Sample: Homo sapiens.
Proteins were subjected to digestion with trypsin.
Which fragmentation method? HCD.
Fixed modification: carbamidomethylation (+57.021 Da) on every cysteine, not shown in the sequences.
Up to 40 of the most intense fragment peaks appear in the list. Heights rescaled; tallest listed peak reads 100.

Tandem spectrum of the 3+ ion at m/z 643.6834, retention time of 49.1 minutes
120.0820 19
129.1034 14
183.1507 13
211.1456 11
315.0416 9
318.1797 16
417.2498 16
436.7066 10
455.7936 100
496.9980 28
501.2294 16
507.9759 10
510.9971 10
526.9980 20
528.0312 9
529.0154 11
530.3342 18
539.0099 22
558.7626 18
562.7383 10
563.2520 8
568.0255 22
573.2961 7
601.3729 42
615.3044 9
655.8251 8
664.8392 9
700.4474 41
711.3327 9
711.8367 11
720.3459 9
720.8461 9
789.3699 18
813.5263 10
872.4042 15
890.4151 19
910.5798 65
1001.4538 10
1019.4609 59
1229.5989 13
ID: KVSEESETQ(deam)PLVALVGNK [near certain]
Mods: deamidation on Q9; Formula: C83H141N21O31; Bonds covered: 10 of 17; Organism: Homo sapiens
Assignments: y1-H2O at 129.10, b2-NH3 at 211.15, y3 at 318.18, y4 at 417.25, b8-H2O++ at 436.71, y9++ at 455.79, b9-H2O++ at 501.23, y5 at 530.33, b10++ at 558.76, b5 at 573.30, y6 at 601.37, b11++ at 615.30, b12++ at 664.84, y7 at 700.45, b7 at 789.37, y8 at 813.53, b8-H2O at 872.40, b8 at 890.42, y9 at 910.58, b9-H2O at 1001.45, b9 at 1019.46, b11 at 1229.60